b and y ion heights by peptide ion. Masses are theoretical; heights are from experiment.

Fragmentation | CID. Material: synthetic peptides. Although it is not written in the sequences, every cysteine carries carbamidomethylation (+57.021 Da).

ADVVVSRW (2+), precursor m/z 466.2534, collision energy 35
187.071 5 b2
205.097 29 y1
286.140 32 b3
323.687 1 y5++
361.198 12 y2
364.208 5 b7++
373.221 18 y6++
385.208 48 b4
448.230 55 y3
484.277 33 b5
547.299 100 y4
571.309 8 b6
646.367 55 y5
727.410 75 b7
745.436 13 y6
860.462 1 y7

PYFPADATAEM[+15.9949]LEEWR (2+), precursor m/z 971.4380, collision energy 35
361.198 9 y2
408.192 22 b3
490.241 9 y3
505.245 2 b4
540.245 1 y8++
576.282 5 b5
619.283 7 y4
626.287 1 y10++
683.801 1 y11++
691.309 21 b6
719.319 1 y12++
732.367 6 y5
762.346 7 b7
767.846 46 y13++
841.380 100 y14++
863.393 5 b8
879.403 11 y6
922.912 2 y15++
934.430 5 b9
1008.445 14 y7
1063.473 5 b10
1079.483 19 y8
1180.530 22 y9
1210.509 2 b11
1251.567 35 y10
1323.593 2 b12
1366.594 13 y11
1437.631 5 y12
1452.635 6 b13
1534.684 88 y13
1581.678 5 b14
1681.753 8 y14
1767.757 3 b15
1844.816 1 y15

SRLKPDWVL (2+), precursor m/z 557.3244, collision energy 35
231.170 2 y2
243.163 1 b4++
244.140 5 b2
291.690 1 b5++
349.203 4 b6++
357.224 4 b3
379.216 1 y6++
417.250 3 y3
435.758 1 y7++
442.243 19 b7++
485.319 33 b4
491.777 100 b8++
513.808 1 y8++
532.277 1 y4
582.372 1 b5
629.329 9 y5
697.399 31 b6
757.424 1 y6
870.508 2 y7
883.478 6 b7
982.547 1 b8

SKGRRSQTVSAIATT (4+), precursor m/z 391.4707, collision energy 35
120.066 4 y1
137.081 1 b3++
143.757 1 b4+++
195.791 1 b5+++
215.132 1 b4++
216.134 1 b2
221.113 2 y2
224.802 1 b6+++
267.488 1 b7+++
273.156 2 b3
292.150 1 y3
293.183 1 b5++
301.170 5 b8+++
334.193 21 b9+++
336.699 2 b6++
363.204 5 b10+++
386.883 1 b11+++
405.234 1 y4
424.577 3 b12+++
429.257 2 b4
448.257 21 b13+++
449.916 2 y13+++
451.252 9 b8++
476.271 7 y5
481.939 100 b14+++
492.614 2 y14+++
500.786 8 b9++
544.302 1 b10++
563.304 1 y6
579.821 8 b11++
585.358 1 b5
636.363 3 b12++
662.372 1 y7
671.881 9 b13++
674.371 1 y13++
722.405 1 b14++
738.418 1 y14++
800.449 1 b7
978.510 1 y10